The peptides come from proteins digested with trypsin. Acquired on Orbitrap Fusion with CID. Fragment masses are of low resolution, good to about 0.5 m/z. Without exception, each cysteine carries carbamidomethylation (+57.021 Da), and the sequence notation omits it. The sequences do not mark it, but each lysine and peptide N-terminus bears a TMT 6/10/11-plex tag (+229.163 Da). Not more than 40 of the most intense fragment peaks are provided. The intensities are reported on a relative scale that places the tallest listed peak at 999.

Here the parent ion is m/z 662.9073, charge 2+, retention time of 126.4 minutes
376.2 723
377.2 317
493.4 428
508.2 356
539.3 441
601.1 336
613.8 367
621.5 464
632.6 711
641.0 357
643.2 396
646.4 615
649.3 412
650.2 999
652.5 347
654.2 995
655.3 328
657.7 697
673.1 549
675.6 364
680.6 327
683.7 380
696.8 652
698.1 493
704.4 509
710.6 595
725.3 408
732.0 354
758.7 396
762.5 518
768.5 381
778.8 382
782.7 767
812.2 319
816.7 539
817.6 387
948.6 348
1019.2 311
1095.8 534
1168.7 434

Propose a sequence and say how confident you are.
FMLTNLK [probable, 95%]

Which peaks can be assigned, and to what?
| m/z | ion |
|---|---|
| 376.2 | y1 |
| 508.2 | b2 |
| 621.5 | b3 |
| 654.2 | parent-H2O 2+ |
| 704.4 | y4 |
| 817.6 | y5 |
| 948.6 | y6 |

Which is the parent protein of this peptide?
Beclin-1 (BECN1, Q14457), residues 431 to 437.

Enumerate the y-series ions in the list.
y1, y4, y5 and y6.